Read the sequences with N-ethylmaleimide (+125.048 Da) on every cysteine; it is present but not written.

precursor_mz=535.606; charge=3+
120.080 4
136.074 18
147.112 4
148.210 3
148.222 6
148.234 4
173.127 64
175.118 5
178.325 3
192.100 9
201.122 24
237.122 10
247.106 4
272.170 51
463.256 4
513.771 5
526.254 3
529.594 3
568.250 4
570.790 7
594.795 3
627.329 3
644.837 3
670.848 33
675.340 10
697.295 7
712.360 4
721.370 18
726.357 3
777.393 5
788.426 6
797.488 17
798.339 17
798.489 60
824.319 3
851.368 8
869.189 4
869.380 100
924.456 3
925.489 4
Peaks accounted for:
175.118 y1 +R
675.340 y6
788.426 y7 +L
925.489 y8 +H
513.771 y9^2+ +T
570.790 y10^2+ +N
627.329 y11^2+ +I
670.848 y12^2+ +S
721.370 y13^2+ +T
712.360 y13-H2O^2+
247.106 b2-H2O
237.122 a2
529.594 parent-H2O^3+
136.074 Imm-Y
Match: YTSINTHLGVEQSR [99%]
Molecular formula: C68H109N21O24; Calculated monoisotopic mass: 1603.7954 Da; Matched intensity: 23%; Cleavages seen: 9 of 13; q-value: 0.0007; Neutral mass: 1603.796 Da

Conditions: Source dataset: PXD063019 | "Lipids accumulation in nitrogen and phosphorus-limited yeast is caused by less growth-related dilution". The study's record names Yarrowia lipolytica and Rhodotorula toruloides. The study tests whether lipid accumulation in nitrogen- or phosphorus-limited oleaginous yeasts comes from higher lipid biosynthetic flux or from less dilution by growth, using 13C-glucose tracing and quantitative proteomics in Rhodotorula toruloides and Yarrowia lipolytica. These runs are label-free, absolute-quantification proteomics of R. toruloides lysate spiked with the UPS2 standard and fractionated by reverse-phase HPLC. The digest was prepared with trypsin. Which fragmentation method? HCD.